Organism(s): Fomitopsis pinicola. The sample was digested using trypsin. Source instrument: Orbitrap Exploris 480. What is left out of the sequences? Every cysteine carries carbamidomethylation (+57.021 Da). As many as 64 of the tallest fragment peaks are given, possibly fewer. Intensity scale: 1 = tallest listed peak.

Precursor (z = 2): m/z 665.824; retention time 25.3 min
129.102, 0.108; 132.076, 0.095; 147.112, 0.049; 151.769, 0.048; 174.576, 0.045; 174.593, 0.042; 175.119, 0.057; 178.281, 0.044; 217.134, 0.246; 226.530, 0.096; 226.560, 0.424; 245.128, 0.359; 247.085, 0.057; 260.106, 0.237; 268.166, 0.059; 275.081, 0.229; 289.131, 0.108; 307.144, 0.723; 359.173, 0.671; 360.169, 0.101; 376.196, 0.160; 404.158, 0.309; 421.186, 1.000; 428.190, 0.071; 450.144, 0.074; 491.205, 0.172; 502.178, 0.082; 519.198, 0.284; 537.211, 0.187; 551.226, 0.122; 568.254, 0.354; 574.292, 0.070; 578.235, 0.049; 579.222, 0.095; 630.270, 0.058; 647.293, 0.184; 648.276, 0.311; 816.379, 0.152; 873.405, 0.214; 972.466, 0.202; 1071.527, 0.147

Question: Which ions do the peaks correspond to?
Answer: 175.119 y(1); 360.169 y(6)²⁺; 816.379 y(7); 873.405 y(8); 972.466 y(9); 1071.527 y(10); 260.106 b(2); 359.173 b(3)

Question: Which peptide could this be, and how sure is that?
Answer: VCVVGPASEEQR
Estimated probability: 99%

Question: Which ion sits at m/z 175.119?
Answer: For m/z 175.119, the assignment is y(1): the last residue (R), charge 1+.

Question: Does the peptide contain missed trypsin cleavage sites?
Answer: Zero.